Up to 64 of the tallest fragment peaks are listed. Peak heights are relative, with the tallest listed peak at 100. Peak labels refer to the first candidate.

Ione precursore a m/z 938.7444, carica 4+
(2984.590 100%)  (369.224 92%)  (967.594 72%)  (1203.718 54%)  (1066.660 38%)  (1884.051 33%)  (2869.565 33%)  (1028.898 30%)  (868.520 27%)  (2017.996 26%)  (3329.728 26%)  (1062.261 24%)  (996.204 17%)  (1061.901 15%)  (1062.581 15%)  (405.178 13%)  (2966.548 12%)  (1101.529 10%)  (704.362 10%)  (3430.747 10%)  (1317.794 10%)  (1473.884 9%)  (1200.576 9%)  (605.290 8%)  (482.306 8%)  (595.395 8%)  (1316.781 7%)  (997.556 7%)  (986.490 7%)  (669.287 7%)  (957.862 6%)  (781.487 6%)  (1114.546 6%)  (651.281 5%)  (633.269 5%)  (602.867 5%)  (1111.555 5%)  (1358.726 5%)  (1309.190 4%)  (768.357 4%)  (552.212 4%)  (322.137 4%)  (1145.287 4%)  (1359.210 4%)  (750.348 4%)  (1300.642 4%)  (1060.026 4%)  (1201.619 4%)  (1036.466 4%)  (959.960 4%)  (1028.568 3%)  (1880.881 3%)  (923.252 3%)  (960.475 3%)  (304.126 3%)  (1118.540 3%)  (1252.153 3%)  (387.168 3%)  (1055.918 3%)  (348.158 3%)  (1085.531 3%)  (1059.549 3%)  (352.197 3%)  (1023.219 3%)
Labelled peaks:
ion	m/z
b3-H2O	304.13
b3	322.14
internal TM[Oxidation]V	348.16
y3-NH3	352.20
y3	369.22
b4-H2O	405.18
y4	482.31
b5-H2O	552.21
y5	595.40
b6-CH4SO	605.29
b6-H2O	651.28
b6	669.29
b7-CH4SO	704.36
b7-H2O	750.35
b7	768.36
y7	781.49
y8	868.52
y9	967.59
y30+++	1028.57
y10	1066.66
y11	1203.72
y12	1316.78
y12 iso1	1317.79
y19	1884.05
y28	2869.57
y29-H2O	2966.55
y29	2984.59
y32	3329.73
y33	3430.75
Peptide call: GYTTM[Oxidation]VVN[Deamidated]GFNRPSVLDGPAADGVIHVVSSVLIPPR (0.75); alternatively GYTTM[Oxidation]VVNGFN[Deamidated]RPSVLDGPAADGVIHVVSSVLIPPR (0.05)
The fragments leave the site open.
Observed mass: 3750.948 Da

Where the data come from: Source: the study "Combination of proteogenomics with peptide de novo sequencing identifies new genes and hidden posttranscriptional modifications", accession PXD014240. The origin of the sample is Sordaria macrospora. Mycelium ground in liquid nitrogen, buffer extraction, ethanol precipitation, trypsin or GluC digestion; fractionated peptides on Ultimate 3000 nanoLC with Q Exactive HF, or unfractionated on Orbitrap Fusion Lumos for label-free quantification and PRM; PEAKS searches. Digestion of the proteins employed trypsin.